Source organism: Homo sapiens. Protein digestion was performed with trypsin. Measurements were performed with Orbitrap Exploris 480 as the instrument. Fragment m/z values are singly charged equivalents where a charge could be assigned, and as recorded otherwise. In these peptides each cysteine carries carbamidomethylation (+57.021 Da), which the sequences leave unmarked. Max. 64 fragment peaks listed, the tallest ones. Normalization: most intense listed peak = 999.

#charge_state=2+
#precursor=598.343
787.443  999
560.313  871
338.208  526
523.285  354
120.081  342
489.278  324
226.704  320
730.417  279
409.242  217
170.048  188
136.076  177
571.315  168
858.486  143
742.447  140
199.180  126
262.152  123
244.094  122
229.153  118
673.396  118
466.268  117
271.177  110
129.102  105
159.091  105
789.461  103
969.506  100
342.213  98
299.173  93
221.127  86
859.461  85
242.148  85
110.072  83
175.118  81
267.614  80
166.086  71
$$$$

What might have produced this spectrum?
* (-17.03)-QLLAGGIAGAVSR (prob. 99%)

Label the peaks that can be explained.
y9 at 787.443 | y6 at 560.313 | b3 at 338.208 | b6 at 523.285 | y5 at 489.278 | y8 at 730.417 | b4 at 409.242 | y10 at 858.486 | y2 at 262.152 | y7 at 673.396 | b5 at 466.268 | internal LAGG at 299.173 | internal LAG at 242.148 | y1 at 175.118